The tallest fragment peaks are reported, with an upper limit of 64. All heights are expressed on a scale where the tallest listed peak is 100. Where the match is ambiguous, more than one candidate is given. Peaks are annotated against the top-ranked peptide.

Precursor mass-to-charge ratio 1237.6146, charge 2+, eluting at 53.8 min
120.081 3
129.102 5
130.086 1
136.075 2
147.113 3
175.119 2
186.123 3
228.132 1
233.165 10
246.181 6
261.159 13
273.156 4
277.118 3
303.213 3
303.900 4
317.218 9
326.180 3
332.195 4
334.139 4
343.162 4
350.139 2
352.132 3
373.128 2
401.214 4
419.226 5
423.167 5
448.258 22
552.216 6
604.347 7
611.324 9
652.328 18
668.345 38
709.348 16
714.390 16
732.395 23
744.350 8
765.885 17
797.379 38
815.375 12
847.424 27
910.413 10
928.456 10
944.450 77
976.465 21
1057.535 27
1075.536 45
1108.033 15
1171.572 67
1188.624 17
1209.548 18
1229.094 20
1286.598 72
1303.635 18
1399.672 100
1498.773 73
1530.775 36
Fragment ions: 1399.67: y12, 944.45: y8, 1498.77: y13, 1286.60: y11, 1171.57: y10, 1075.54: b10, 668.35: y6, 797.38: y7, 1530.78: b14, 1057.54: y9, 847.42: b8, 732.40: b7, 448.26: y4, 976.47: b9, 1229.09: precursor-17(2+), 1303.64: b12, 652.33: b12(2+), 765.89: b14(2+), 1188.62: b11, 709.35: b13(2+), 714.39: b7-18, 261.16: b2, 233.17: a2, 317.22: y3, 611.32: y5, 604.35: b6, 246.18: y2, 419.23: b4, 129.10: y1-18, 423.17: internal GYMA, 343.16: internal LDN, 334.14: internal FEG, 401.21: b4-18, 273.16: internal SGK, 332.20: b3, 352.13: internal GYM, 277.12: internal FE, 120.08: Imm-F, 186.12: internal GK, 147.11: y1, 136.08: Imm-Y, 228.13: internal NI, 130.09: y1-17
Leading candidate: FLASGKQDEVLDNIFEGYMAVK
Probability correct: 0.99
Modified residues: none; Share of listed intensity explained: 90%; Bond coverage: 19 of 21; Source protein: Phosphate acetyltransferase (PPAR00522_LOCUS16379, A0A7S0VCB8); Neutral mass: 2473.215 Da; Residues the ladder does not order: F1-L2, G5-K6

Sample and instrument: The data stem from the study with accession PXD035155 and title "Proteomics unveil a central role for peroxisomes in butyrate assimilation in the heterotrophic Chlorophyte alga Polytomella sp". The biological source of the sample is Polytomella sp. SAG 198.80. Recorded for this sample: strain: SAG 198.80; material: cells; medium: HAP medium with acetate (1 gC/L); time: exponential growth phase. The peptides come from proteins digested with trypsin. The instrument used was Q Exactive HF.